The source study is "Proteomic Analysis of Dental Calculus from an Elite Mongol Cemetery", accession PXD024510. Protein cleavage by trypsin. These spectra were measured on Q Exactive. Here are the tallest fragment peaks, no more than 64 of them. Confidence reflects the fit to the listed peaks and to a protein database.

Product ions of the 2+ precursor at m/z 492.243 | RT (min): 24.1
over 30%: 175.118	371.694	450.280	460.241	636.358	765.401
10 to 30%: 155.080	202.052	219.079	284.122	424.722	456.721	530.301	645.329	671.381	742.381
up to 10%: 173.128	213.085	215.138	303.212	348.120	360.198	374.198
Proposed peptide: AM[+15.9949]EWFKR
Probability: 0.99
Close rivals: -
Mods: oxidation on M2
Monoisotopic mass: 982.4695 Da
Share of listed intensity explained: 78%
Labelled peaks: 765.401: y5, 460.241: p-64(2+), 636.358: y4, 175.118: y1, 450.280: y3, 155.080: b2-64, 424.722: y6-64(2+), 219.079: b2, 456.721: y6(2+), 284.122: b3-64, 374.198: y5-18(2+), 303.212: y2, 348.120: b3